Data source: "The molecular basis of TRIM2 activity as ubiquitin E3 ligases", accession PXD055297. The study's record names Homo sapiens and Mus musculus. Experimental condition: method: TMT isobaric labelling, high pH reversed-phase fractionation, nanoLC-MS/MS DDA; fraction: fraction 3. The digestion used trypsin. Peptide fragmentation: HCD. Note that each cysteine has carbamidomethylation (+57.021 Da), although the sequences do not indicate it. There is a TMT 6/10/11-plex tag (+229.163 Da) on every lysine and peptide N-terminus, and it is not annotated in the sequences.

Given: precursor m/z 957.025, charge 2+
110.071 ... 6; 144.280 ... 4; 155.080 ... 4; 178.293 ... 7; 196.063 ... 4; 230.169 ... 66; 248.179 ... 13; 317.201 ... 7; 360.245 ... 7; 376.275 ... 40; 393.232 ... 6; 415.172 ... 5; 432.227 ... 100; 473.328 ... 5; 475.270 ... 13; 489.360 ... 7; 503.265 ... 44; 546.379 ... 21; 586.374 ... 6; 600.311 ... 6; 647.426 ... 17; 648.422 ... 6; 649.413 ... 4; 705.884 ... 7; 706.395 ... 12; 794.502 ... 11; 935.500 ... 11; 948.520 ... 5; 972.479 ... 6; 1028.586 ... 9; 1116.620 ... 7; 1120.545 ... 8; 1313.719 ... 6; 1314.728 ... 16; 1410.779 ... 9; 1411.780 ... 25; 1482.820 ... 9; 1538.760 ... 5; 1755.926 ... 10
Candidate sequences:
1. SDAPPTSSFFTGLK 99%
Modifications: only the fixed ones
Molecular formula: C82[13C]8H139N17[15N]2O26
Intensity explained: 67%
Backbone bonds with an ion: 11 of 13
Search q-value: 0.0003
Protein: SH3 domain-binding protein 4 (Sh3bp4, Q921I6)
Organism: Mus musculus
Order not fixed by the main ion series: P5-S7
What each peak is:
230.169,intact tag
317.201,b1
376.275,y1
432.227,b2
475.270,a3
489.360,y2
503.265,b3
546.379,y3
600.311,b4
647.426,y4
705.884,y11^2
794.502,y5
972.479,b8
1028.586,y7
1313.719,y10
1410.779,y11